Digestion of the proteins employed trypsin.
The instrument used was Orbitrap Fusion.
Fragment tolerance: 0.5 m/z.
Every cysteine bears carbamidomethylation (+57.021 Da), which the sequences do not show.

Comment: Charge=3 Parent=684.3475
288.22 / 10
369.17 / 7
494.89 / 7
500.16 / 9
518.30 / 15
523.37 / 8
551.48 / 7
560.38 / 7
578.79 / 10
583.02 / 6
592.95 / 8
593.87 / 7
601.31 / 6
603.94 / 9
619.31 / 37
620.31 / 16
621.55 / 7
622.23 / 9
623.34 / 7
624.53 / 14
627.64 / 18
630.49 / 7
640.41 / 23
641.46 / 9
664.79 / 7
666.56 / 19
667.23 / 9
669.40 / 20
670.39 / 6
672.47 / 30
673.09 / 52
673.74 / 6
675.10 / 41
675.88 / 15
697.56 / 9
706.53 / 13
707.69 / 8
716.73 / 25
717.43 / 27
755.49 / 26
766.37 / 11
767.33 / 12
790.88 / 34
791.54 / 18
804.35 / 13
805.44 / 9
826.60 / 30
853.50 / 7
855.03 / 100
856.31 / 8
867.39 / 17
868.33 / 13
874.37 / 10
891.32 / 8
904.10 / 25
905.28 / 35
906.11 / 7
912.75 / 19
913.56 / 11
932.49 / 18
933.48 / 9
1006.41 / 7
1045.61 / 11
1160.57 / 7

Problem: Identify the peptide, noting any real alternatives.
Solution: LLVNSIYELDSNATDDLR
Confidence in the match: almost certain

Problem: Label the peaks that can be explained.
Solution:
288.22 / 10 [y_2]
369.17 / 7 [?]
494.89 / 7 [y_9-H2O(2+)]
500.16 / 9 [y_4-H2O]
518.30 / 15 [y_4]
523.37 / 8 [b_9(2+)]
551.48 / 7 [y_10-H2O(2+)]
560.38 / 7 [y_10(2+)]
578.79 / 10 [?]
583.02 / 6 [?]
592.95 / 8 [?]
593.87 / 7 [?]
601.31 / 6 [y_5-H2O]
603.94 / 9 [?]
619.31 / 37 [y_5]
620.31 / 16 [y_5 iso1]
621.55 / 7 [?]
622.23 / 9 [?]
623.34 / 7 [?]
624.53 / 14 [b_11(2+)]
627.64 / 18 [?]
630.49 / 7 [?]
640.41 / 23 [b_6]
641.46 / 9 [b_6 iso1]
664.79 / 7 [?]
666.56 / 19 [?]
667.23 / 9 [?]
669.40 / 20 [?]
670.39 / 6 [?]
672.47 / 30 [b_12-H2O(2+)]
673.09 / 52 [?]
673.74 / 6 [?]
675.10 / 41 [?]
675.88 / 15 [?]
697.56 / 9 [?]
706.53 / 13 [y_12(2+)]
707.69 / 8 [?]
716.73 / 25 [b_13(2+)]
717.43 / 27 [?]
755.49 / 26 [?]
766.37 / 11 [?]
767.33 / 12 [b_14(2+)]
790.88 / 34 [?]
791.54 / 18 [?]
804.35 / 13 [y_7]
805.44 / 9 [y_7 iso1]
826.60 / 30 [?]
853.50 / 7 [?]
855.03 / 100 [?]
856.31 / 8 [?]
867.39 / 17 [?]
868.33 / 13 [?]
874.37 / 10 [y_8-NH3]
891.32 / 8 [y_8]
904.10 / 25 [y_16-H2O(2+)]
905.28 / 35 [?]
906.11 / 7 [?]
912.75 / 19 [y_16(2+)]
913.56 / 11 [?]
932.49 / 18 [b_8]
933.48 / 9 [b_8 iso1]
1006.41 / 7 [y_9]
1045.61 / 11 [b_9]
1160.57 / 7 [b_10]

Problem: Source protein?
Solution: Glycosyltransferase (KP509_04G090700, A0A8T2UZE7), residues 218 to 235.